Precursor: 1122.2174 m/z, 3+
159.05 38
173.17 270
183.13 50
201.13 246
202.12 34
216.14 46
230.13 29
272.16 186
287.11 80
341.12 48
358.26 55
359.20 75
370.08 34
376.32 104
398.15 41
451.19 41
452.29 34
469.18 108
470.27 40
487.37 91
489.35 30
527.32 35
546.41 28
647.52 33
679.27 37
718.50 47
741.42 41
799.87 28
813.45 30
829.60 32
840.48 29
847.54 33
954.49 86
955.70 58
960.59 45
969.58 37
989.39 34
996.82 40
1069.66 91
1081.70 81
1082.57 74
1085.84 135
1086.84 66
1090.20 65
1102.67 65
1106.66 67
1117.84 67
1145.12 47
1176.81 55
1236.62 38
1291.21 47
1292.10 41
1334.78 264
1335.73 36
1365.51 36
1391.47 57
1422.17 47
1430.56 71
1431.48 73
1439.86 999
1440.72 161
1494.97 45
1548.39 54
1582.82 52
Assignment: TVASQPISTQTLVEGENDEQSSTDQ(deam)ASAIKTK, 0.50; TVASQPISTQTLVEGENDEQ(deam)SSTDQASAIKTK, 0.40
Species: Homo sapiens
Precursor neutral mass: 3363.630 Da
Peak identities, assuming the first:
* 173.17 = a_2
* 183.13 = b_2-H2O
* 201.13 = b_2
* 230.13 = y_2-H2O
* 272.16 = b_3
* 341.12 = b_4-H2O
* 358.26 = y_3-H2O
* 376.32 = y_3
* 469.18 = b_5-H2O
* 487.37 = b_5
* 489.35 = y_4
* 647.52 = y_6
* 718.50 = y_7
* 847.54 = y_8
* 954.49 = y_27-H2O 3+ or y_27-NH3 3+
* 1069.66 = y_20 2+
* 1176.81 = y_22 2+
* 1291.21 = y_24 2+
* 1334.78 = y_25 2+
* 1439.86 = y_27 2+
* 1582.82 = y_30 2+

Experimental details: The material is from Homo sapiens. Recorded for this sample: strain: MDA-MB-231; material: cell lysate; treatment: plated on fibrillar type I collagen; time: 90 min on collagen; extract: anti-GFP immunoprecipitation (GFP-Trap), on-bead digest. The sample was digested using trypsin. Fragmentation was carried out by HCD, with Orbitrap Fusion as the instrument. Fragment tolerance: 0.5 m/z.